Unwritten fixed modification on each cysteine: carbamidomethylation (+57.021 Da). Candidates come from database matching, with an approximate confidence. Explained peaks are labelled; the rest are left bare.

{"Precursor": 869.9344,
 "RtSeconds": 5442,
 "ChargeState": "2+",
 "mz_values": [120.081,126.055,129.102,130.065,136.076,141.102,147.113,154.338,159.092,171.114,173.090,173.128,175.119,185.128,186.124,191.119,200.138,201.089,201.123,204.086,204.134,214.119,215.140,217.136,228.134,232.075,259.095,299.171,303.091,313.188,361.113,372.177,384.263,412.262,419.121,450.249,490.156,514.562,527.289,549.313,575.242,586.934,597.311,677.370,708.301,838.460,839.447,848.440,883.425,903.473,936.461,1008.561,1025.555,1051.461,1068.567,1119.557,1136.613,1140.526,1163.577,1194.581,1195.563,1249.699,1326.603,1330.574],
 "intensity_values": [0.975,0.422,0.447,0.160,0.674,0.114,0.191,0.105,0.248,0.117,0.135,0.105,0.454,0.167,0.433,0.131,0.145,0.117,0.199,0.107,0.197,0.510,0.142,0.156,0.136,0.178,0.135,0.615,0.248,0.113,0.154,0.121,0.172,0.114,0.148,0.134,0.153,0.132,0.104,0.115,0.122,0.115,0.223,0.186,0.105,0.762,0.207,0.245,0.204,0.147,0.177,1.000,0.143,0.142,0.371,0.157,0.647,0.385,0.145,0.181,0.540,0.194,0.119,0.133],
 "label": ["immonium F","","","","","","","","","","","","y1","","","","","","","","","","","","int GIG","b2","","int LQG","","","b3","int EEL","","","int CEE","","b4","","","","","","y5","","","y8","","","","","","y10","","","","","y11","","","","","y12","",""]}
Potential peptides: {"ACEELQGIGALGFAFR": "70%", "ACEEIQGIGALGFAFR": "30%"}
I/L variants: identical fragment masses.
Measured neutral mass: 1737.854 Da

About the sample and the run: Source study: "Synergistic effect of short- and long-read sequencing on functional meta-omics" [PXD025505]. Sample details: organism: human gut metagenome; material: feces; clinical group: healthy; extract: protein fraction from sequential DNA/RNA/protein extraction, in-gel tryptic digest. The digest was prepared with trypsin. Measurements were performed with Q Exactive HF as the instrument.